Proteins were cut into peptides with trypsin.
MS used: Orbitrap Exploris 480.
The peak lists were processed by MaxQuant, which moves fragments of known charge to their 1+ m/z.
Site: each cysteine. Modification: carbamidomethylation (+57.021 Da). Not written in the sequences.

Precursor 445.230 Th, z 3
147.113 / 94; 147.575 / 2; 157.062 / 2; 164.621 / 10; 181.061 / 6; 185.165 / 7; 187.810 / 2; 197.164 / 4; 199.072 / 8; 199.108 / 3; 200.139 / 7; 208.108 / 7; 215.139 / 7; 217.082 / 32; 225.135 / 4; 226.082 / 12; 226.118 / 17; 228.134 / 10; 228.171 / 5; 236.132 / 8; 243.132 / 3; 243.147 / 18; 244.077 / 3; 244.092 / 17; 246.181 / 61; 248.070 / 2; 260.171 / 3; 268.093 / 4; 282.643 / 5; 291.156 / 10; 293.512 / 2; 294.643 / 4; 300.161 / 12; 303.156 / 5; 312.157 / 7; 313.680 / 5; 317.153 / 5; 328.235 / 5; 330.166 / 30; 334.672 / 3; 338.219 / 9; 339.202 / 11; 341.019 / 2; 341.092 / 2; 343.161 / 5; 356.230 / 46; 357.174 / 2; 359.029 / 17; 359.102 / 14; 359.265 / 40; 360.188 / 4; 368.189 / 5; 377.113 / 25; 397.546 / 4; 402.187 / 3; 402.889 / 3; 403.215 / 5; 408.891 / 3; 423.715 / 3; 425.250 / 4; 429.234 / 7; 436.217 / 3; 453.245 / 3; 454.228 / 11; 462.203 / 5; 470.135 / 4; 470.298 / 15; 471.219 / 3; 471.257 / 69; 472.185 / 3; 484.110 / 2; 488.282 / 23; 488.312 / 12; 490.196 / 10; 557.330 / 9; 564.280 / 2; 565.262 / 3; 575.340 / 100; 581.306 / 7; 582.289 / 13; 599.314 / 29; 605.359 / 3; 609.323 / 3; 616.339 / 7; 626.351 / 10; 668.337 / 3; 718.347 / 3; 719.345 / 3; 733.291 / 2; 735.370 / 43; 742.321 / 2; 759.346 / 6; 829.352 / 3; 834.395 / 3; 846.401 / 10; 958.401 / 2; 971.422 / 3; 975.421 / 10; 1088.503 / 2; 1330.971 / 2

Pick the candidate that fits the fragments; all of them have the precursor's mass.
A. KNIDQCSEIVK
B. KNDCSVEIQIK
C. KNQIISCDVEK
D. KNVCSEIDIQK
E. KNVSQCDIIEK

A

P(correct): 0.99
Assignments:
y1: 147.113
y2: 246.181
y3: 359.265
y4: 488.312
y5: 575.340
y6: 735.370
y6²⁺: 368.189
b2: 243.147
b3: 356.230
b4: 471.257
b4²⁺: 236.132
b5: 599.314
b5²⁺: 300.161
b6: 759.346
b8: 975.421
b9: 1088.503
y2-H2O: 228.171
y4-H2O: 470.298
y5-H2O: 557.330
y6-NH3: 718.347
y7-NH3: 846.401
b2-H2O: 225.135
b2-NH3: 226.118
b3-H2O: 338.219
b3-NH3: 339.202
b4-H2O: 453.245
b4-NH3: 454.228
b5-H2O: 581.306
b5-NH3: 582.289
b5-H2O²⁺: 291.156
b6-NH3: 742.321
b7-NH3: 829.352
b8-NH3: 958.401
a3: 328.235
int(SE-H2O): 199.072
int(NI-CO): 200.139
int(EI-CO): 215.139
int(SE): 217.082
int(NI): 228.134
int(EI): 243.132
int(DQ): 244.092
int(CS): 248.070
int(SEI-H2O): 312.157
int(SEI): 330.166
int(NID): 343.161
int(IDQ): 357.174
int(CSE-H2O): 359.102
int(CSE): 377.113
int(SEIV): 429.234
int(NIDQ): 471.219
int(CSEI): 490.196